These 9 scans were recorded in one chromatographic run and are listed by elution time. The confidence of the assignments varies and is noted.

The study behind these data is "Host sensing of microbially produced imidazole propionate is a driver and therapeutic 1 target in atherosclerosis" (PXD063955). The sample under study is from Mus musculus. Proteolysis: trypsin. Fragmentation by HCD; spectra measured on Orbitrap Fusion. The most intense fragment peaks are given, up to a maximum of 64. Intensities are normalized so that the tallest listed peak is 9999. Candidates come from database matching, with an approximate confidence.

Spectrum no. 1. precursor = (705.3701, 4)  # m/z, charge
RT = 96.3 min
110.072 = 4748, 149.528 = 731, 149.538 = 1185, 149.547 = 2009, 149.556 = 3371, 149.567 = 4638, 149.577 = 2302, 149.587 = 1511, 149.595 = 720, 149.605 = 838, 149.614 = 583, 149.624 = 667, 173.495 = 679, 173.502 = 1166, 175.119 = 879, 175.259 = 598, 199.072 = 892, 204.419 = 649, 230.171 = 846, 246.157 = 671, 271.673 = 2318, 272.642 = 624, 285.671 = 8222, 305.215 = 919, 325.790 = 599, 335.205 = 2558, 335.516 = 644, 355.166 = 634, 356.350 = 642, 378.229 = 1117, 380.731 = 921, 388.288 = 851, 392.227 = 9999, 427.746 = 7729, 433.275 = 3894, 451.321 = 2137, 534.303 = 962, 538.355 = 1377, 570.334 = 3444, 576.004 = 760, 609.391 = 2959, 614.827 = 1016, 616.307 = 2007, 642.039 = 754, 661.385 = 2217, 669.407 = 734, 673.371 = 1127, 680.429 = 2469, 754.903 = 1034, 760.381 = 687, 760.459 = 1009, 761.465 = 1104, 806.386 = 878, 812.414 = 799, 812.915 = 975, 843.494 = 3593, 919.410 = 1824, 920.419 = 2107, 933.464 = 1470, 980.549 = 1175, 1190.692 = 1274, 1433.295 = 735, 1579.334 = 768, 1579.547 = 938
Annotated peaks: 451.321 [y1 +K(+304.21)] | 538.355 [y2 +S] | 609.391 [y3 +A] | 680.429 [y4 +A] | 843.494 [y5 +Y] | 980.549 [y6 +H] | 1190.692 [y8 +PL] | 754.903 [y11++ +GC(+57.02)T] | 812.414 [y12++ +N(+0.98)] | 933.464 [y14++ +NQ] | 433.275 [b2 +(+304.21)-GA] | 570.334 [b3 +H] | 285.671 [b3++] | 669.407 [b4 +V] | 335.205 [b4++] | 392.227 [b5++ +N] | 427.746 [b6++ +A] | 534.303 [b8++ +VN] | 806.386 [b13-NH3++] | 110.072 [Imm-H] | 305.215 [tag ion] | 812.915 [y12++ iso1]
Sequence: (+304.21)-GAHVNAVNQN(+0.98)GC(+57.02)TPLHYAASK(+304.21) (good)

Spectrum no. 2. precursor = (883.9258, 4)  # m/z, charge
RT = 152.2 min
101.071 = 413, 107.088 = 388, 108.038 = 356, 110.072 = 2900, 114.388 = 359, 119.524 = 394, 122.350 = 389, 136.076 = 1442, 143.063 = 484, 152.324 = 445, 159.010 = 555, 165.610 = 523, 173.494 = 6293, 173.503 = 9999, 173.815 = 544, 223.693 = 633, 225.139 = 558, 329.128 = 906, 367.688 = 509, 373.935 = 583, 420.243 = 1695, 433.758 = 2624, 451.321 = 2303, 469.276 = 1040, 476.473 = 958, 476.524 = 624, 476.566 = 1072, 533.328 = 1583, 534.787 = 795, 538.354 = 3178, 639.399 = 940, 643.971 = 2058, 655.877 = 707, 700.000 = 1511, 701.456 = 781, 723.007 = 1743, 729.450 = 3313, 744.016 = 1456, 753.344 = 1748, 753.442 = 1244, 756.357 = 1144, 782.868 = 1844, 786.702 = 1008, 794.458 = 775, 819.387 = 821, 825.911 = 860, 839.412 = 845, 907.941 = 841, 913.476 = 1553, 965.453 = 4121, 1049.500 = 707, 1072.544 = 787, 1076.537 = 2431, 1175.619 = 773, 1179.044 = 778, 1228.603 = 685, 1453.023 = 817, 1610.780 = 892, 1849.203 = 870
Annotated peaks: 451.321 [y1 +K(+304.21)] | 538.354 [y2 +S] | 639.399 [y3 +T] | 753.442 [y4 +N] | 913.476 [y5 +C(+57.02)] | 1076.537 [y6 +Y] | 1175.619 [y7 +V] | 420.243 [b1 +(+304.21)-D] | 533.328 [b2 +L] | 729.450 [b4 +PV] | 433.758 [b5++ +H] | 469.276 [b6++ +A] | 782.868 [b11++] | 839.412 [b12++ +I] | 907.941 [b13++ +H] | 965.453 [b14++ +D] | 643.971 [b14+++] | 1049.500 [b16++ +PA] | 700.000 [b16+++] | 753.344 [b17+++ +C(+57.02)] | 1179.044 [b18++ +V] | 819.387 [b19+++ +V] | 701.456 [a4] | 329.128 [internal PAC(+57.02)] | 110.072 [Imm-H] | 136.076 [Imm-Y]
Sequence: (+304.21)-DLPVHAC(+57.02)SYC(+57.02)GIHDPAC(+57.02)VVYC(+57.02)NTSK(+304.21) picked at isotope +1 (firm)

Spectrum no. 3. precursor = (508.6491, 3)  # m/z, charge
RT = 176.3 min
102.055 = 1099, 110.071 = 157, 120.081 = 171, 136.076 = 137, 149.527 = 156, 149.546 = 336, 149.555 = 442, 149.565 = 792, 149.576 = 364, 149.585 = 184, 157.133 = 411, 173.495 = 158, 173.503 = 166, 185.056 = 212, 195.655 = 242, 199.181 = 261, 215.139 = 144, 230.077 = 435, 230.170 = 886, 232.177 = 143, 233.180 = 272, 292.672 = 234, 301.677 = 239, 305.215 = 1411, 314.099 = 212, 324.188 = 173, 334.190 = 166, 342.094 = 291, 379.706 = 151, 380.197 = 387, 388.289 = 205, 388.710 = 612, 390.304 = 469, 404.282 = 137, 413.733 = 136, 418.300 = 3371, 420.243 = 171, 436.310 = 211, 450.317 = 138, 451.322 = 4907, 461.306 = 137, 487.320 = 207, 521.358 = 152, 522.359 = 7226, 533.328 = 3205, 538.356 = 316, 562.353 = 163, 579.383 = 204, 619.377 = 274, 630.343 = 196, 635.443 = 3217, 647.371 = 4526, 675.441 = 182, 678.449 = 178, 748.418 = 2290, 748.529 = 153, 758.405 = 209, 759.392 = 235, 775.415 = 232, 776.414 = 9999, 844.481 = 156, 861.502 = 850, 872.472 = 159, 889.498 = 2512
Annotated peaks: 451.322 [y1 +K(+304.21)] | 522.359 [y2 +A] | 635.443 [y3 +L] | 748.529 [y4 +L] | 418.300 [b1 +(+304.21)-L] | 533.328 [b2 +N(+0.98)] | 647.371 [b3 +N] | 776.414 [b4 +E] | 889.498 [b5 +L] | 630.343 [b3-NH3] | 758.405 [b4-H2O] | 759.392 [b4-NH3] | 872.472 [b5-NH3] | 390.304 [a1] | 619.377 [a3] | 748.418 [a4] | 861.502 [a5] | 230.077 [internal N(+0.98)N] | 102.055 [Imm-E] | 305.215 [tag ion]
Sequence: (+304.21)-LN(+0.98)NELLAK(+304.21) (good)

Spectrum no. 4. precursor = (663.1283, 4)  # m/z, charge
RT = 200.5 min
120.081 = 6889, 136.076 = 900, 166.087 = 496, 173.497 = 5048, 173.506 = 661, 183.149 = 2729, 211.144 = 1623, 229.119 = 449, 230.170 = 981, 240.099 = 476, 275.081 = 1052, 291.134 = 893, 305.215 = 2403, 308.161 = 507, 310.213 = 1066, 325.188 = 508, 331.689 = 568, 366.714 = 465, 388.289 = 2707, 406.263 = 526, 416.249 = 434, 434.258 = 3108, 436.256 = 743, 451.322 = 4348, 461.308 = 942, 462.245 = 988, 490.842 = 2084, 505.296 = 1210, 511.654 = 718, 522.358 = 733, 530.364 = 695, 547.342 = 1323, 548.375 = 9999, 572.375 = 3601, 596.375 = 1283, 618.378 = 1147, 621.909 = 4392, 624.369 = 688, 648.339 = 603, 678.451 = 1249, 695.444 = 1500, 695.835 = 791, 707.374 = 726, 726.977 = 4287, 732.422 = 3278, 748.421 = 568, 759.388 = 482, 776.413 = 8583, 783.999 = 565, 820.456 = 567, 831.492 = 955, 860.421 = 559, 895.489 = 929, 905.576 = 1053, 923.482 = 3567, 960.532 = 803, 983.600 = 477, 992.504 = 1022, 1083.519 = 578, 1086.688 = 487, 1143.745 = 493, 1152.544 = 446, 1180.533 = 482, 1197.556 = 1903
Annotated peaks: 451.322 [y1 +K(+304.21)] | 548.375 [y2 +P] | 490.842 [y3++ +K(+304.21)] | 1143.745 [y4 +Y] | 572.375 [y4++] | 621.909 [y5++ +V] | 678.451 [y6++ +I] | 726.977 [y7++ +P] | 783.999 [y8++ +N] | 434.258 [b1 +(+304.21)-E] | 547.342 [b2 +L] | 776.413 [b4 +DN] | 923.482 [b5 +F] | 1083.519 [b6 +C(+57.02)] | 1197.556 [b7 +N] | 530.364 [y2-H2O] | 759.388 [b4-NH3] | 1180.533 [b7-NH3] | 406.263 [a1] | 748.421 [a4] | 895.489 [a5] | 183.149 [internal PI-CO] | 211.144 [internal PI] | 229.119 [internal LD] | 275.081 [internal C(+57.02)N] | 310.213 [internal PIV] | 325.188 [internal NPI] | 596.375 [internal YK(+304.21)] | 695.444 [internal VYK(+304.21)] | 905.576 [internal PIVYK(+304.21)] | 120.081 [Imm-F] | 136.076 [Imm-Y] | 305.215 [tag ion]
Sequence: (+304.21)-ELDNFC(+57.02)NPIVYK(+304.21)PK(+304.21) (firm)

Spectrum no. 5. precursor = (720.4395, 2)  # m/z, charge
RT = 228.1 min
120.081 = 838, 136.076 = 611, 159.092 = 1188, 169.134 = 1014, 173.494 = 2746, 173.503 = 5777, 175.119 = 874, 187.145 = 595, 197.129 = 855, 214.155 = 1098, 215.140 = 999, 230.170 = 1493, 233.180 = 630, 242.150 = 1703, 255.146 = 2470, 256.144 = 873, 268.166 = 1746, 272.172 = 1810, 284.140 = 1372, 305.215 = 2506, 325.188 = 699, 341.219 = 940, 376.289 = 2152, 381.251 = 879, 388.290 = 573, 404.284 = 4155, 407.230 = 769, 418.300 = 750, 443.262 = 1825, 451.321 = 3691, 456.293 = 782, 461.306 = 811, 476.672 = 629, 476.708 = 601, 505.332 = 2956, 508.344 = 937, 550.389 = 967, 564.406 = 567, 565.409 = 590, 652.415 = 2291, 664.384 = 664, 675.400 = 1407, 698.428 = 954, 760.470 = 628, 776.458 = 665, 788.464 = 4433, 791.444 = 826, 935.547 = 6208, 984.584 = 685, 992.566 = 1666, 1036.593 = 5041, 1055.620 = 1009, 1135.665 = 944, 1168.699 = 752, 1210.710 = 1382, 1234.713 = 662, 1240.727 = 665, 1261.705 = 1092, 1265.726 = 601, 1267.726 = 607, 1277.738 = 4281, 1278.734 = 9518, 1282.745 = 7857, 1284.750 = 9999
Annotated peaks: 175.119 [y1 +R] | 272.172 [y2 +P] | 456.293 [y4 +AL] | 652.415 [y6 +PV] | 935.547 [y8 +PW] | 1036.593 [y9 +T] | 404.284 [b1 +(+304.21)-V] | 505.332 [b2 +T] | 788.464 [b4 +PW] | 984.584 [b6 +PV] | 1055.620 [b7 +A] | 1168.699 [b8 +L] | 255.146 [y2-NH3] | 376.289 [a1] | 760.470 [a4] | 268.166 [internal PVA] | 381.251 [internal PVAL] | 664.384 [internal PWPVAL] | 159.092 [Imm-W] | 305.215 [tag ion]
Sequence: (+304.21)-VTPWPVALPR (firm)

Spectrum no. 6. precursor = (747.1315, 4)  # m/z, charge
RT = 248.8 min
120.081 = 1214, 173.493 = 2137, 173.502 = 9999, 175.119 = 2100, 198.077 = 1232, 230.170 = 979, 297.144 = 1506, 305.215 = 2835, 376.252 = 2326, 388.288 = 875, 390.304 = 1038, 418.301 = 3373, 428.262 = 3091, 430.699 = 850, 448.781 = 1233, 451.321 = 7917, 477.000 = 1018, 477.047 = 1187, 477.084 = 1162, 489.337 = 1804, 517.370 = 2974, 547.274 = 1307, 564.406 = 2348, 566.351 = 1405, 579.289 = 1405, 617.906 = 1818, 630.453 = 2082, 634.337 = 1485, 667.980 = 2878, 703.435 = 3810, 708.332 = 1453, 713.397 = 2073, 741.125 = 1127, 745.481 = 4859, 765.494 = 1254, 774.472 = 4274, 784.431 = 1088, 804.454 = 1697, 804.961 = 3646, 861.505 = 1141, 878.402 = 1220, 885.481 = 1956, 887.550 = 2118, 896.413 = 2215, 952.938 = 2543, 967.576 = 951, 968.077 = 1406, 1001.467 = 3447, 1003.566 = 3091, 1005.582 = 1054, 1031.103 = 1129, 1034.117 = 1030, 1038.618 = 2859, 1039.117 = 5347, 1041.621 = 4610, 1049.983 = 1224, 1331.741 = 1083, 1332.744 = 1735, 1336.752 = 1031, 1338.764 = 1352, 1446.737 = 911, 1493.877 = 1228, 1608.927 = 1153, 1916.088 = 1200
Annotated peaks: 451.321 [y1 +K(+304.21)] | 566.351 [y2 +D] | 952.938 [y14++] | 1001.467 [y15++ +P] | 1049.983 [y16++ +P] | 376.252 [b1 +(+304.21)-A] | 489.337 [b2 +I] | 703.435 [b4 +VD] | 774.472 [b5 +A] | 887.550 [b6 +L] | 305.215 [tag ion]
Sequence: (+304.21)-AIVDALPPPC(+57.02)ESAC(+57.02)SLPTDVDK(+304.21) with a sodium ion in place of a proton (+21.982 Da); the site is not settled (tentative)

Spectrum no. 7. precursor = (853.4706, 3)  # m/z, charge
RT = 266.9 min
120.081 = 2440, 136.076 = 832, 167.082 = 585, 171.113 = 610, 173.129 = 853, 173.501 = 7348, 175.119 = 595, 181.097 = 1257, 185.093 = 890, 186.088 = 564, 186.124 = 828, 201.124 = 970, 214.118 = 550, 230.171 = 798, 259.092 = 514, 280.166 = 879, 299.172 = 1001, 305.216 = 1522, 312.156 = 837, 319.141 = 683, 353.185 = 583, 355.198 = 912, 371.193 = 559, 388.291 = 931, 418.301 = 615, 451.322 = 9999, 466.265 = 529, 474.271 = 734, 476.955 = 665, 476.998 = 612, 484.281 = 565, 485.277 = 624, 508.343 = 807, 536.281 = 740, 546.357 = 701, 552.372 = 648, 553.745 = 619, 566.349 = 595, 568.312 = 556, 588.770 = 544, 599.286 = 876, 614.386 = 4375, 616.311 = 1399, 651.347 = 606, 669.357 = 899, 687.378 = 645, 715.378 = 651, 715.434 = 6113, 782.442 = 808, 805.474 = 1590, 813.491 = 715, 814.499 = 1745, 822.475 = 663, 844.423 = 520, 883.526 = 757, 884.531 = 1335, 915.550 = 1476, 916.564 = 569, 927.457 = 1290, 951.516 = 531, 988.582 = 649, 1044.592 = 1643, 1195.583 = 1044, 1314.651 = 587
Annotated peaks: 451.322 [y1 +K(+304.21)] | 614.386 [y2 +Y] | 715.434 [y3 +T] | 814.499 [y4 +V] | 915.550 [y5 +T] | 1044.592 [y6 +E] | 171.113 [b2 +LG] | 299.172 [b3 +Q] | 485.277 [b5 +SV] | 568.312 [b6-H2O] | 669.357 [b7-H2O] | 782.442 [b8-H2O] | 173.129 [internal VT-CO] | 186.088 [internal GQ] | 186.124 [internal NV-CO] | 201.124 [internal VT] | 214.118 [internal NV] | 319.141 [internal GFN] | 355.198 [internal PTVG] | 616.311 [internal PTVGFN] | 120.081 [Imm-F] | 136.076 [Imm-Y] | 305.216 [tag ion]
Sequence: LGQSVTTIPTVGFNVETVTYK(+304.21) (firm)

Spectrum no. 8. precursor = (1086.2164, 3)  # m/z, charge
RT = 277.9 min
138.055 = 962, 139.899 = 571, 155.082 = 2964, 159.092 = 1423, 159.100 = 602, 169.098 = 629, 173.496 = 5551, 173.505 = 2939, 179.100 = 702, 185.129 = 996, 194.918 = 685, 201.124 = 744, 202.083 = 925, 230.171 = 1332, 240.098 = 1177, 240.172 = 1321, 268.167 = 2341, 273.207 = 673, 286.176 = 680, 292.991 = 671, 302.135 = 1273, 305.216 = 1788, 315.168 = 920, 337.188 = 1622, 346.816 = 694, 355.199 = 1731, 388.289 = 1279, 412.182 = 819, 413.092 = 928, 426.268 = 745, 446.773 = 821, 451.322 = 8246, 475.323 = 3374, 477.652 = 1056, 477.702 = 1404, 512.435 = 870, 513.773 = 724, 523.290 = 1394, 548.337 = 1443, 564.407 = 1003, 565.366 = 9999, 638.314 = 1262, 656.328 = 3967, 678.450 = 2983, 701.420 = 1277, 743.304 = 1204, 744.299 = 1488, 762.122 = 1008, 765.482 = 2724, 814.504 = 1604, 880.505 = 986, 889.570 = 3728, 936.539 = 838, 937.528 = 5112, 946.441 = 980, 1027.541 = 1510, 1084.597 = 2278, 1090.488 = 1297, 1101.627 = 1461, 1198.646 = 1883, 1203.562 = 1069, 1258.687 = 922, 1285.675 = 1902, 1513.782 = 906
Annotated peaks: 451.322 [y1 +K(+304.21)] | 565.366 [y2 +N] | 678.450 [y3 +I] | 765.482 [y4 +S] | 880.505 [y5 +D] | 937.528 [y6 +G] | 1084.597 [y7 +F] | 1198.646 [y8 +N] | 1285.675 [y9 +S] | 1513.782 [y11 +DI] | 1027.541 [y17++] | 185.129 [b2 +LA] | 286.176 [b3 +T] | 946.441 [b9] | 1090.488 [b11 +SG] | 1203.562 [b12 +L] | 548.337 [y2-NH3] | 268.167 [b3-H2O] | 155.082 [internal PG] | 201.124 [internal LS] | 202.083 [internal SN] | 302.135 [internal SVD] | 315.168 [internal ISN] | 355.199 [internal SGLP] | 305.216 [tag ion]
Sequence: LATAAEQTC(+57.02)SGLPGLSSVDISNFGDSINK(+304.21) (firm)

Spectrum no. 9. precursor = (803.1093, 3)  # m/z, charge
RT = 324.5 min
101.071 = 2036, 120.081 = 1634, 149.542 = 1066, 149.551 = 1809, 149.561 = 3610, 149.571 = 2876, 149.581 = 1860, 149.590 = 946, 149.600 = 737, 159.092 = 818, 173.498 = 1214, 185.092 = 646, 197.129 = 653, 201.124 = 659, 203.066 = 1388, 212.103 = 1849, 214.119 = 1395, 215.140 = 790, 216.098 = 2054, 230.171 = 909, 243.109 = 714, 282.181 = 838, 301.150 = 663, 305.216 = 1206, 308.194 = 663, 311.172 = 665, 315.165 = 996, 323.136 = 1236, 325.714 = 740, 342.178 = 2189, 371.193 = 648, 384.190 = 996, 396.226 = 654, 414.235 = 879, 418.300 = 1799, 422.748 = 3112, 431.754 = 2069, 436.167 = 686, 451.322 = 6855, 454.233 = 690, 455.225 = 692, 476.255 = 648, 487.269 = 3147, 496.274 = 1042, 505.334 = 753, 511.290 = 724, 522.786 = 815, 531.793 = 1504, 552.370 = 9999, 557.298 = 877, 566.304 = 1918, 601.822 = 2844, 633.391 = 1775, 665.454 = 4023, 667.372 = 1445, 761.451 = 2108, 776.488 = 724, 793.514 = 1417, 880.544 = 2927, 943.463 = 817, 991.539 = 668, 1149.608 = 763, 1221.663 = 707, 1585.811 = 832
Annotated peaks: 451.322 [y1 +K(+304.21)] | 552.370 [y2 +T] | 665.454 [y3 +L] | 793.514 [y4 +Q] | 880.544 [y5 +S] | 214.119 [b2 +VN] | 342.178 [b3 +Q] | 943.463 [b8] | 776.488 [y4-NH3] | 315.165 [internal TNV] | 371.193 [internal LEQ] | 101.071 [Imm-Q] | 159.092 [Imm-W] | 305.216 [tag ion]
Sequence: VNQWTTNVLEQTLSQLTK(+304.21) (good)